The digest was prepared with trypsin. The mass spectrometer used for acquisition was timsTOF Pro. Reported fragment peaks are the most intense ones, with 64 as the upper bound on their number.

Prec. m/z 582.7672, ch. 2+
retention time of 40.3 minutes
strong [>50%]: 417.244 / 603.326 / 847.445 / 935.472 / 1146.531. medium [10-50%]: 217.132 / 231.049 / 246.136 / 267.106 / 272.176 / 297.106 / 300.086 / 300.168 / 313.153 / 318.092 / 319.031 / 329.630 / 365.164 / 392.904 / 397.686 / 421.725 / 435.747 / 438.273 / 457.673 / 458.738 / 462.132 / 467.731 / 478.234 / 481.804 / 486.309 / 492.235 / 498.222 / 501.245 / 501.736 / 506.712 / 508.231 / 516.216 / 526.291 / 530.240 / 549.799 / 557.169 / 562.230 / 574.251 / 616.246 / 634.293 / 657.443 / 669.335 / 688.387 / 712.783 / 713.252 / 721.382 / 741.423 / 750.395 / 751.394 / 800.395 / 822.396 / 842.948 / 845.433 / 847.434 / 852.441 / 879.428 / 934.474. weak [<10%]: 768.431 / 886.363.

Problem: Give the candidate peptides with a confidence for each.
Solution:
* DDSPFWIER (0.99)

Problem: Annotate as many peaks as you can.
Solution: {"417.244": "y(3)", "603.326": "y(4)", "750.395": "y(5)", "847.445": "y(6)", "934.474": "y(7)", "318.092": "b(3)", "458.738": "y(7)-18(2+)", "300.086": "b(3)-18", "574.251": "parent-17(2+)"}

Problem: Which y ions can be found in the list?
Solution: y3, y4, y5, y6 and y7.

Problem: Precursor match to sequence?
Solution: Referenced to the computed m/z of 582.7696, the error is -4.2 ppm.

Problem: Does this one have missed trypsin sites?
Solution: No missed sites.

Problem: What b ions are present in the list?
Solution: b3.